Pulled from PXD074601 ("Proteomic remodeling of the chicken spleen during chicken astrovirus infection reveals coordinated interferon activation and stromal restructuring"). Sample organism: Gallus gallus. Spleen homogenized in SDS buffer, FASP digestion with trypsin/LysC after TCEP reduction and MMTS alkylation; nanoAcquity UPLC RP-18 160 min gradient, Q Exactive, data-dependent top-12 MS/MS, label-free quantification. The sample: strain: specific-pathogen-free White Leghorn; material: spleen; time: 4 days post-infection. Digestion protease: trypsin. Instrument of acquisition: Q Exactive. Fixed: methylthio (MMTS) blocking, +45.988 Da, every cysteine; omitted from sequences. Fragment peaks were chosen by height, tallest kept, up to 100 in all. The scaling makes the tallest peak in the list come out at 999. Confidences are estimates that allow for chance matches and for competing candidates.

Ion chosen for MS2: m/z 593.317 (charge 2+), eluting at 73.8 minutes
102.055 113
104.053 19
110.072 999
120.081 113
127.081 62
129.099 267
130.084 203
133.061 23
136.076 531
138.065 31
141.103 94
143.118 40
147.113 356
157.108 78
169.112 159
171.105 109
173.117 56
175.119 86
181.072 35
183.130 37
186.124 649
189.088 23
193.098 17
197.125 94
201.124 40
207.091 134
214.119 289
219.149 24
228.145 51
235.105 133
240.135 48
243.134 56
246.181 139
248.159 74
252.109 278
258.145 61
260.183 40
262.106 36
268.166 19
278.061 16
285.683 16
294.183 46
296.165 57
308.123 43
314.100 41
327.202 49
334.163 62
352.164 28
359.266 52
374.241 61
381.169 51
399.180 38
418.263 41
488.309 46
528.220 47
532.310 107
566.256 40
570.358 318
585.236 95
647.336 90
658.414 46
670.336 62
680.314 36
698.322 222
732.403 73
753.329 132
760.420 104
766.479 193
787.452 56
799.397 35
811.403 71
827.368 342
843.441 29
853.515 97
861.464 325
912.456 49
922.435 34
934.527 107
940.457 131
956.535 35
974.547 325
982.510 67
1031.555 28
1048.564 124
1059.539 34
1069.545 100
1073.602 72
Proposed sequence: HNFEGIELVK
Match probability: 0.99
Modifications: none
Chemical formula: C54H84N14O16
Intensity explained: 38%
Cleavages seen: 9 of 9
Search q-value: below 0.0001
Observed mass: 1184.619 Da
Fragment assignments:
102.055,Imm-E
110.072,Imm-H
120.081,Imm-F
130.084,y1-NH3
147.113,y1
246.181,y2
252.109,b2
359.266,y3
381.169,b3-H2O
399.180,b3
488.309,y4
528.220,b4
585.236,b5
658.414,y6
670.336,a6
680.314,b6-H2O
698.322,b6
787.452,y7
827.368,b7
912.456,a8
922.435,b8-H2O
934.527,y8
940.457,b8
1048.564,y9